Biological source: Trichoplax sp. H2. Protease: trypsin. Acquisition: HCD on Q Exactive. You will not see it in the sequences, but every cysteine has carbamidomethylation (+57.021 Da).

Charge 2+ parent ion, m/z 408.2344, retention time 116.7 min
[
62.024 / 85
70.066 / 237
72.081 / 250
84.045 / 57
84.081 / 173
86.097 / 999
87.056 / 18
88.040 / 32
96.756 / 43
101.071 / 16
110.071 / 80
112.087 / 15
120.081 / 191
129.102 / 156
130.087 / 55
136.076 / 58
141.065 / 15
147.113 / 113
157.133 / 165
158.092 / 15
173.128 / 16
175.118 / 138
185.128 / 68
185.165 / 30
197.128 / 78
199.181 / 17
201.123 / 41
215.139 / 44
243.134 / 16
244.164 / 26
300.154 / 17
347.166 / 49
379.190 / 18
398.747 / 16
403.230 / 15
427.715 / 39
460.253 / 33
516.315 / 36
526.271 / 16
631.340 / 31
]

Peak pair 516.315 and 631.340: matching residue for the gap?
For a gap of 115.025, the match is aspartate (D), with residue mass 115.027.

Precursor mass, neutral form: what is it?
The m/z less the proton mass (1.00728), all multiplied by 2, is 814.454 Da.

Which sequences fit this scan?
LADLIDR
Estimated probability: 90%

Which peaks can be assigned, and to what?
ion	m/z
immonium L/I	86.097
immonium D	88.040
immonium R-NH3	112.087
a2	157.133
y1-NH3	158.092
y1	175.118
b2	185.128
b3	300.154
y3	403.230
y4	516.315
y5	631.340

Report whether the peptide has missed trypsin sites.
Zero missed sites.

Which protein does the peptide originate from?
aldehyde dehydrogenase (NAD(+)) (TRIADDRAFT_37388, B3RSN0, Trichoplax adhaerens), residues 13 to 19.

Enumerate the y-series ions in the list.
y1, y3, y4 and y5.